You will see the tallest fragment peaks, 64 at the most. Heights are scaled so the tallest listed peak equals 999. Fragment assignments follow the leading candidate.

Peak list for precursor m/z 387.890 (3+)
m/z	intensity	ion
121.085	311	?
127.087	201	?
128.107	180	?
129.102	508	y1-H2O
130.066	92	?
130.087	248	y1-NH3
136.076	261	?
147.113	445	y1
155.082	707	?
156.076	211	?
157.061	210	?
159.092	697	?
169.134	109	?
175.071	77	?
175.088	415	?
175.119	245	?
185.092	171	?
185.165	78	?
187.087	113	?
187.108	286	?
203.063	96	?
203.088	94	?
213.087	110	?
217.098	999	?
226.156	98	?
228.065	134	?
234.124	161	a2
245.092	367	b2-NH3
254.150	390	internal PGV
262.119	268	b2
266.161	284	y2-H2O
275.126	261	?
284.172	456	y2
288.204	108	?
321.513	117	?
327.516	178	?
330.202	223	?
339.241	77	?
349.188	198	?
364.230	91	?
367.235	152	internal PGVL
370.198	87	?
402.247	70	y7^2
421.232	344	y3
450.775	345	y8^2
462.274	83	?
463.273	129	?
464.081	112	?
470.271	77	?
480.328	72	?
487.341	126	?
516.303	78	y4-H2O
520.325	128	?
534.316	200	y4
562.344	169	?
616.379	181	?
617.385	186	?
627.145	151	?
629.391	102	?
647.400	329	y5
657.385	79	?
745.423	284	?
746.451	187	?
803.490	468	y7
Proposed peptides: {"FNPGVLLHHK": "99%"}
Monoisotopic mass: 1160.6455 Da; Matched intensity: 35%; From protein: Putative alpha-L-fucosidase (BmFucA, A0A8D5Y487); Observed mass: 1160.648 Da

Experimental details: The sample was sourced from Bombyx mori. Sample details: material: whole animal; time: pupa, day 3 post-pupation; stage: pupa. Digestion of the proteins employed trypsin. The measurements used Orbitrap Exploris 480 as the mass spectrometer and HCD for fragmentation.